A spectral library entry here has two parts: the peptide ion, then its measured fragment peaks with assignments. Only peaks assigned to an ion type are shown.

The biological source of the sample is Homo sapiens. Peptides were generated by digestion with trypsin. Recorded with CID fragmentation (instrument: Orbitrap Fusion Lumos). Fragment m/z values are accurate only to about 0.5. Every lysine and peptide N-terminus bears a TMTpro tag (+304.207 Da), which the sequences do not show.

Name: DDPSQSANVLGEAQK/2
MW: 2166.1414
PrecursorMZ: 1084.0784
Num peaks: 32
420.13 10 b1
451.20 10 y1
535.13 64 b2
536.20 5 b2 isotope
579.33 8 y2
650.33 15 y3
779.27 5 y4
836.40 27 y5
847.27 8 b5
949.40 20 y6
1048.53 6 y7
1074.87 5 precursor-H2O(2+)
1119.33 10 b8
1162.53 9 y8
1218.47 26 b9
1219.47 5 b9 isotope
1233.53 8 y9
1320.60 16 y10
1331.47 25 b10
1332.47 8 b10 isotope
1388.60 7 b11
1448.73 5 y11
1517.53 16 b12
1518.47 6 b12 isotope
1588.67 9 b13
1589.53 4 b13 isotope
1614.60 6 y13-H2O
1632.73 100 y13
1633.67 26 y13 isotope
1716.60 12 b14
1747.73 19 y14
1748.73 4 y14 isotope
Chance of being right: 99%

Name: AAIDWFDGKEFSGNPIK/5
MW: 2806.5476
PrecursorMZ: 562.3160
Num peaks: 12
331.13 37 y3(2+)
388.20 15 y4(2+)
434.13 20 y1-NH3
447.20 23 b2
451.20 100 y1
533.73 24 y7(2+)
598.20 47 y8(2+)
600.87 56 y11(3+)
649.73 26 y12(3+)
661.33 18 y3
675.20 36 b4
861.27 21 b5
Chance of being right: 99%

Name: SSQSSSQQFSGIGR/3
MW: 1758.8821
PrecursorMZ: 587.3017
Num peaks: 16
231.93 70 y2
345.00 15 y3
402.13 40 y4
489.20 40 y5
490.00 14 y5 isotope
562.53 58 b8(2+)
581.20 16 precursor-H2O(3+)
607.07 14 b3
636.20 100 y6
637.27 12 y6 isotope
679.73 34 b10(2+)
694.33 14 b4
699.20 33 b11-H2O(2+)
755.73 17 b12-H2O(2+)
764.80 86 b12(2+)
781.20 12 b5
Chance of being right: 99%